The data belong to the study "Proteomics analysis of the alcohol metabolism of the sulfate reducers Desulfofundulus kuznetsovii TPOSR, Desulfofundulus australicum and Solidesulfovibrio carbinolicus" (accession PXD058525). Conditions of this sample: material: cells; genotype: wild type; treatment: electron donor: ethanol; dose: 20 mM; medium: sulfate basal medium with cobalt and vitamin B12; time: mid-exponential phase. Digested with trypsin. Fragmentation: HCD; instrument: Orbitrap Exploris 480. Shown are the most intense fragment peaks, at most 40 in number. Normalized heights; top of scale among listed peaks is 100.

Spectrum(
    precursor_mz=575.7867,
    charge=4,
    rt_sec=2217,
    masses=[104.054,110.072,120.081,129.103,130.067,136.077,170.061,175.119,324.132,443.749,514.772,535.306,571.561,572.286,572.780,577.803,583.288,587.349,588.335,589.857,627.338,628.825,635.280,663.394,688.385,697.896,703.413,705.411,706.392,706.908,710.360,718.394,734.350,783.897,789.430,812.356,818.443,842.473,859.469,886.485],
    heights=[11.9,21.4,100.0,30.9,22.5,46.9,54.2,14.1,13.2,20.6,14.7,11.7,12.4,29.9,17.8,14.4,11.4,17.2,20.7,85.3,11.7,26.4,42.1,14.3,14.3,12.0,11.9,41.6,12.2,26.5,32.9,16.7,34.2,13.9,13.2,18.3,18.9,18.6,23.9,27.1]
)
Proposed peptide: DAHPDVVFYLDDAHGLGVFGR
Confidence in the match: very high, 99%
PTMs: none
Chemical formula: C105H150N28O31
Theoretical neutral mass: 2299.1022 Da
Mass error: +6.7 ppm
Share of listed intensity explained: 48%
Cleavages seen: 11 of 20
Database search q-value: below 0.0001
Protein: Glycine acetyltransferase (C3Y92_01700, A0A4V0YQE5)
Neutral mass: 2299.118 Da
Ion assignments:
imm F 120.081
imm Y 136.077
b6+ 635.280
y7+ 705.411
b7+ 734.350
y13++ 710.360
y11++ 572.286
y12++ 628.825
imm H 110.072
y8+ 842.473
y10++ 514.772
y7-NH3+ 688.385
y1+ 175.119
y14++ 783.897
b3+ 324.132
y5+ 535.306